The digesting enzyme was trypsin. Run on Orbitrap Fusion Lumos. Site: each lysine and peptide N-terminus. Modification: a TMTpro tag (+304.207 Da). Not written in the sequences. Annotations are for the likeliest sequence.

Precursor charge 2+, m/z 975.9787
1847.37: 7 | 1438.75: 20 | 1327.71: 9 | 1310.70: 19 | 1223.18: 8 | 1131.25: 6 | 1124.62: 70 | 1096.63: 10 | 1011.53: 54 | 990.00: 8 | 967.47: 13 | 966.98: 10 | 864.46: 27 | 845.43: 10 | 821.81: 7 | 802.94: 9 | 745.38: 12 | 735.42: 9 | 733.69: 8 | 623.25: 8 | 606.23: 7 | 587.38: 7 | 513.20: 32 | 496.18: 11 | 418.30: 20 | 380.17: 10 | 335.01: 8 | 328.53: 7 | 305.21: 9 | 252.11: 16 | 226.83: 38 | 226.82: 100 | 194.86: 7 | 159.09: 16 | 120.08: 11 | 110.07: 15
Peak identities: 110.07 = Imm-H | 120.08 = Imm-F | 159.09 = Imm-W | 252.11 = int HN | 305.21 = tag ion | 380.17 = int QHN | 418.30 = b1 | 496.18 = y4-NH3 | 513.20 = y4 | 623.25 = y5-H2O | 735.42 = b4 | 845.43 = b11²⁺ | 864.46 = b5 | 966.98 = prec-H2O²⁺ | 967.47 = prec-NH3²⁺ | 1011.53 = b6 | 1096.63 = a7 | 1124.62 = b7 | 1310.70 = b8 | 1438.75 = b9
Call: ITESEFLWQHNQD
Chance of being right: 99%
Chemical formula: C81[13C]7H128N20[15N]2O28
Precursor mass error: -0.8 ppm
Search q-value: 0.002
Observed mass: 1949.943 Da
Specificity: one end was not made by the enzyme
Order taken from the database: T2-S4, H10-N11, Q12-D13